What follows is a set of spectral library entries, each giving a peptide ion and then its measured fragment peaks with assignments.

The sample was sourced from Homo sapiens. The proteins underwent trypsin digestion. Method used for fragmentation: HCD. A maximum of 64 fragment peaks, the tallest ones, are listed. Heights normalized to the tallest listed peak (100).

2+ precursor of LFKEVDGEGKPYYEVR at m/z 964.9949
136.076 5 imm. Y
138.055 18
143.082 4
155.082 6
158.093 3 y1-NH3
164.298 3
169.134 4
171.076 7
175.119 33 y1
185.128 3
186.124 5 int(GK)
204.580 3
212.140 3
228.134 4
229.633 4
233.165 9 a2
240.134 7
261.159 5 b2
274.187 22 y2
276.170 17 int(FK)
312.173 4
357.212 6 int(KEV)
378.174 5
389.253 6 b3
414.235 5
472.239 7 int(KEVD)
474.242 5
500.286 7 b4-H2O
518.301 42 b4
545.280 5
553.231 6 int(PYYE)
598.356 19
610.337 5
617.365 9 b5
672.320 6
674.318 5
698.330 6
732.390 15 b6
733.374 19
825.394 5
826.410 100 y6
828.392 8 b14^2+
834.914 7 y14^2+
835.427 6
947.451 5
955.976 7 parent-H2O^2+
957.464 6 b9-H2O
1011.531 40 y8
1012.521 9
1014.523 5
1044.468 7
1058.493 18
1103.583 7 b10
1140.575 9 y9
1159.538 31
1197.591 73 y10
1215.611 7
1242.690 8
1258.604 8
1312.611 47 y11
1394.708 6
1395.684 14
1411.681 25 y12
1540.733 20 y13
How sure: secure

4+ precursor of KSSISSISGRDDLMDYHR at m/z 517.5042
101.072 18
102.056 16
104.053 29 imm. M
110.072 65 imm. H
120.081 66
129.066 11
129.103 100
130.066 18
130.087 21
133.043 18
136.076 87 imm. Y
147.077 11
147.113 37
159.077 12
159.092 24
173.129 32
175.087 13
175.119 60 y1
185.165 16
187.072 12
187.145 29
199.181 22
201.124 27
215.140 22
221.129 11
229.119 12
235.108 11
238.125 17 y3^2+
244.166 27
246.182 12
249.160 13
270.145 11
274.119 13
312.178 25 y2
332.688 18
393.697 12
470.262 26
475.242 41 y3
527.294 21
531.218 13
567.320 28
589.283 14
590.269 48 y4
608.796 12 b12-NH3^2+
617.307 50 b12^2+
664.372 69
667.362 12
667.862 16
672.274 25
672.393 10
673.856 14 b13^2+
680.303 11
682.806 66 y11^2+
721.309 15 y5
728.310 10
739.349 19 y12^2+
782.864 21 y13^2+
785.359 24
805.404 17
806.407 22
818.370 16
824.412 19
826.379 52 y14^2+
890.362 11
How sure: secure

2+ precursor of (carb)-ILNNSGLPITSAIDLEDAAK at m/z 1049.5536
110.072 5
120.082 15
129.103 23 a1
130.087 12 y1-NH3
136.076 16
147.113 22 y1
157.098 11 b1
165.016 5
175.120 18
197.129 5 int(IT-H2O)
211.145 6 int(LP)
215.140 6 int(IT)
228.136 7 int(LN)
229.094 8 int(NN)
247.076 5
260.198 16
270.182 8 b2
342.179 8 int(LNN)
355.138 6
371.231 7
379.076 5
452.179 5
468.220 8
469.203 9
486.233 8
498.269 14 b4
533.260 7 y5
554.296 5
565.265 10
582.290 8
585.300 9 b5
599.317 8
601.786 5
624.312 15 b6-H2O
625.303 6
638.267 11
646.347 8 y6
700.347 8
761.371 12 y7
785.333 11
874.456 6 y8
883.943 8
897.968 11
927.458 5
945.492 7 y9
989.004 6
992.979 21
1032.535 17 y10
1039.506 6
1041.983 6
1055.533 5
1133.574 17 y11
1202.566 9
1287.645 7
1303.692 5
1315.649 13
1343.711 100 y13
1400.646 6
1434.723 6
1462.724 15
1513.816 5 y15
1514.820 8 y15 isotope
1519.731 10
1840.788 8
How sure: secure